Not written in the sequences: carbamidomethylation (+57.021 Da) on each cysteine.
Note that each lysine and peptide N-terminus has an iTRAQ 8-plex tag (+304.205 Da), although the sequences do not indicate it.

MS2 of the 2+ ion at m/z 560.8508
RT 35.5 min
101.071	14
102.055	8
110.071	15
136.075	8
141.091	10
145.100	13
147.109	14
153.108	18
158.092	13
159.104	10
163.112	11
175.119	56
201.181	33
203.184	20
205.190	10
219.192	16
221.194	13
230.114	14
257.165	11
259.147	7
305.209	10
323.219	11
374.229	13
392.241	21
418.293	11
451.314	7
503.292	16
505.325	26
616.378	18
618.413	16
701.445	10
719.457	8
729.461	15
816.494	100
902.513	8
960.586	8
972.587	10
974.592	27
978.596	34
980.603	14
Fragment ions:
101.071  imm Q
158.092  y1-NH3
175.119  y1
257.165  y2-NH3
305.209  whole tag
392.241  b1
503.292  y4
505.325  b2
616.378  y5
618.413  b3
701.445  b4-H2O
719.457  b4
729.461  y6
Call: SLLTQVR [very strong, 98%]
PTMs: only the fixed ones
Protein: 2-aminoethanethiol dioxygenase (ADO, A0A8C2PHF3)
Species: Capra hircus
Precursor neutral mass: 1119.687 Da

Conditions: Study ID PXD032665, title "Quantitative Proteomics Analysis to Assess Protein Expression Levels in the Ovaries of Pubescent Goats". The biological source of the sample is Capra hircus. Experimental condition: strain: Anhui white goat; material: ovary; itraq mix: prepubertal and pubertal ovaries. Digestion: trypsin. Analysis was carried out on Q Exactive HF.